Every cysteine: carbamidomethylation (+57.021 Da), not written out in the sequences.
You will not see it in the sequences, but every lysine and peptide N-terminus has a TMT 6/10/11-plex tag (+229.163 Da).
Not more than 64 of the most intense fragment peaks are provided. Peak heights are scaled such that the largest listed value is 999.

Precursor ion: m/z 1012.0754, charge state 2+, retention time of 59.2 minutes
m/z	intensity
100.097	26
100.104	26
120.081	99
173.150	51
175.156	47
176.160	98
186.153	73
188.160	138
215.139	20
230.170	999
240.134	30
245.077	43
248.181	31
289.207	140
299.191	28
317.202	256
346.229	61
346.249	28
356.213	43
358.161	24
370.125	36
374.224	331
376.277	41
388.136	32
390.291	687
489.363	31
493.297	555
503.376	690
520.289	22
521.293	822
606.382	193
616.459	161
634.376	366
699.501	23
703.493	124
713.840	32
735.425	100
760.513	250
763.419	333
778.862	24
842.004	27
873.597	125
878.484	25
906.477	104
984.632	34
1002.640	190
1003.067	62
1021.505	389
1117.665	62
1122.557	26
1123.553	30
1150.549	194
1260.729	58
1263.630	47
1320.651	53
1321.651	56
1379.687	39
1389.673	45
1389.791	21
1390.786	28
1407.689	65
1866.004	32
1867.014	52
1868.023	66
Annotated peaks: none made
Proposed sequence: unidentified

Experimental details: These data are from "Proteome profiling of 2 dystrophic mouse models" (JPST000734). The sample was obtained from Mus musculus. Recorded for this sample: strain: C57BL/6 background; material: tibialis anterior muscle; health: mixed: healthy and Duchenne muscular dystrophy models; time: 16 weeks of age; multiplexed genotypes: wild type, mdx, mdx52 (3 mice each); fraction: IEF fraction 67. Proteins were proteolysed with trypsin. MS2 spectra: HCD, acquired on Q Exactive.